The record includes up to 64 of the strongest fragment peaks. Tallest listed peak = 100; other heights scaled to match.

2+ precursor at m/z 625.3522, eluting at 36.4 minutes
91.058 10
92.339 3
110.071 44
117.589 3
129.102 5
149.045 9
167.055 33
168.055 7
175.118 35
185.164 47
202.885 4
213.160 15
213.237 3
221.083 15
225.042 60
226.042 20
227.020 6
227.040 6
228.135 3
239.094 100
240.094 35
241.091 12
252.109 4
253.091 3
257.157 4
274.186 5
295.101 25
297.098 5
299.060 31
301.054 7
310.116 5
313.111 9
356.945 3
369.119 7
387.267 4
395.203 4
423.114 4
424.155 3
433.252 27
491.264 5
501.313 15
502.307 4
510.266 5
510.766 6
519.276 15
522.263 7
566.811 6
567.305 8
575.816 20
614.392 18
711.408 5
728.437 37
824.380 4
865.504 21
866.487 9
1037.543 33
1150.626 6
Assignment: VLGDHNINIVR
ID confidence: 99%
Elemental formula: C54H92N18O16
Calculated monoisotopic mass: 1248.6939 Da
Precursor error: -3.2 ppm
Intensity explained: 47%
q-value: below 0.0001
Stretches of unproven order: G3-D4
Ion assignments: 110.071 (imm H), 175.118 (y1), 185.164 (a2), 213.160 (b2), 228.135 (internal NI), 252.109 (internal HN), 253.091 (internal DH), 257.157 (y2-17), 274.186 (y2), 310.116 (internal GDH), 387.267 (y3), 424.155 (internal GDHN), 433.252 (y7^2+), 501.313 (y4), 510.266 (y9-18^2+), 510.766 (y9-17^2+), 519.276 (y9^2+), 522.263 (b5), 566.811 (y10-18^2+), 567.305 (y10-17^2+), 575.816 (y10^2+), 614.392 (y5), 711.408 (y6-17), 728.437 (y6), 865.504 (y7), 1037.543 (y9), 1150.626 (y10)

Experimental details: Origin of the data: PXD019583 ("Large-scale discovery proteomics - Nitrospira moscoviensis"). This sample is of Nitrospira moscoviensis origin. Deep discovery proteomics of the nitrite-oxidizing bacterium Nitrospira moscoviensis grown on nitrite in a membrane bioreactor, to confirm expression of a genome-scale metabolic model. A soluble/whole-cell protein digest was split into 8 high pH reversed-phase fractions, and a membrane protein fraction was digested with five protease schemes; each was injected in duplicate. The sample: run type: fraction series; strain: M-1; genome: NZ_CP011801.1; material: cells; medium: NOB mineral salts medium with nitrite; setting: membrane bioreactor, steady state; extract: soluble protein fraction, high pH reversed-phase fractionated; fraction: high pH fraction 8. Protein digestion was performed with trypsin. Acquisition instrument: Q Exactive.